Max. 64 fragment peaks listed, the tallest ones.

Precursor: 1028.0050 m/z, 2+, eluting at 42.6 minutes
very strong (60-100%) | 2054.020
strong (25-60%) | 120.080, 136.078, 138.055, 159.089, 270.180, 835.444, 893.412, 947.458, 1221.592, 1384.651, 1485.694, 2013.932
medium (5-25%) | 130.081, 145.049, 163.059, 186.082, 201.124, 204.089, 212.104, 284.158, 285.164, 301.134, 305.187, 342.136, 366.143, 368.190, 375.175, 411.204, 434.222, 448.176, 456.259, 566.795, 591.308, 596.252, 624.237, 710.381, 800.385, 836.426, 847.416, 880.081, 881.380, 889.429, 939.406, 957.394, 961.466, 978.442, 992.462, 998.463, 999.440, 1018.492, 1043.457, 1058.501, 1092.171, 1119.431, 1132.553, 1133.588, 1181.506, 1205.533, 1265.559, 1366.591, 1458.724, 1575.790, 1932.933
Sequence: GVLWNTYC[+57.0215]LTHLYEASK
Conf.: near certain
Molecular formula: C94H139N23O27S
Precursor error: +1.1 ppm
Explained intensity: 29%
Backbone bonds with an ion: 10 of 16
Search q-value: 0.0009
From protein: Vitellogenin-1 (A0A1Z5LIL2)
Neutral mass: 2053.995 Da
Order not shown by the fragments: G1-L3, C8-T10, A15-K17
Peak assignments: 305.187 y3 +ASK | 434.222 y4 +E | 710.381 y6 +LY | 847.416 y7 +H | 1221.592 y10 +C[+57.0215]LT | 1384.651 y11 +Y | 1485.694 y12 +T | 800.385 y13²⁺ +N | 893.412 y14²⁺ +W | 270.180 b3 +GVL | 456.259 b4 +W | 1458.724 b12 | 136.078 immonium Y | 159.089 immonium W

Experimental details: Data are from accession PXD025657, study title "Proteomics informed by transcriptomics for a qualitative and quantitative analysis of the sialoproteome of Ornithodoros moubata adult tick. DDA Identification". Sample organism: Ornithodoros moubata. Sample details: material: saliva; time: adult. The peptides result from digestion with trypsin. The experiment used TripleTOF 6600 as its mass spectrometer.